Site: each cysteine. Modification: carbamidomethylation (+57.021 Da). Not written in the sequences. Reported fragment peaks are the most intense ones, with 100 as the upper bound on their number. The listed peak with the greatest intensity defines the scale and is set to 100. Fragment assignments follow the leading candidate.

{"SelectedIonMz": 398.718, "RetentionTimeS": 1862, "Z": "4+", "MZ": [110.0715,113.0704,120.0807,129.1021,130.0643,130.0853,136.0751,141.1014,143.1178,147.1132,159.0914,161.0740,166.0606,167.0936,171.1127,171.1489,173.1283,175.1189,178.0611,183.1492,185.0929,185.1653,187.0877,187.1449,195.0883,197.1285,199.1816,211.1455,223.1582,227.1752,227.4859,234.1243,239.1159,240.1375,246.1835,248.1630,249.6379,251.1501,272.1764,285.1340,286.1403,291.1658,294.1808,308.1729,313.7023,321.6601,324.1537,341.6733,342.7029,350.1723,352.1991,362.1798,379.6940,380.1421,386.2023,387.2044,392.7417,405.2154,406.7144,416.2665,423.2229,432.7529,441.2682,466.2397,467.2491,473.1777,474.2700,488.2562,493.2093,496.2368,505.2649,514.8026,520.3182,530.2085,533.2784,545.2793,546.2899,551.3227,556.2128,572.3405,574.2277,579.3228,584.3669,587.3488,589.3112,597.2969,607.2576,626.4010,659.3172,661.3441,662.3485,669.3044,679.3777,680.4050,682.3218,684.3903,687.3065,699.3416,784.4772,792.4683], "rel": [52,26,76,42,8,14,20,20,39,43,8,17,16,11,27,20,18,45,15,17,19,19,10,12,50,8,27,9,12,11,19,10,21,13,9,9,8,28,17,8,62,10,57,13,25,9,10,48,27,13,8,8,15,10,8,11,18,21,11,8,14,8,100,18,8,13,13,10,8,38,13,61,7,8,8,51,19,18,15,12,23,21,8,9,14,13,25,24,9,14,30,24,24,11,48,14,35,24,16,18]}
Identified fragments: 110.0715 (immonium H), 120.0807 (immonium F), 129.1021 (y1-18), 130.0853 (y1-17), 136.0751 (immonium Y), 143.1178 (a2), 147.1132 (y1), 171.1127 (b2), 294.1808 (y2), 308.1729 (b3), 386.2023 (int QKE), 405.2154 (y3-18), 423.2229 (y3), 473.1777 (int GHYD), 551.3227 (y4), 659.3172 (a6), 662.3485 (y5-17), 669.3044 (b6-18), 679.3777 (y5), 687.3065 (b6), 792.4683 (y6)
Hits:
#1 LGHYDTLIQKEFK (99%)
PTMs: none; Elemental formula: C74H114N18O21; Intensity explained: 29%; Bond coverage: 9 of 12; Source protein: Protein S100-A9 (S100A9, P28783); Neutral mass: 1590.843 Da; Order taken from the database: L1-G2, Y4-T6

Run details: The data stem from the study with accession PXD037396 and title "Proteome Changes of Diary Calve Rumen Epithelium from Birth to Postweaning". Sample: Bos taurus. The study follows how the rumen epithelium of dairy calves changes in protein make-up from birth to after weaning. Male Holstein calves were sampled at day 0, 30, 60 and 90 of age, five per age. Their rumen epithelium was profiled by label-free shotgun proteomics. Sample conditions: strain: Holstein; material: rumen epithelium. Peptides were produced with trypsin as the protease. Instrument and fragmentation method: Q Exactive HF, HCD.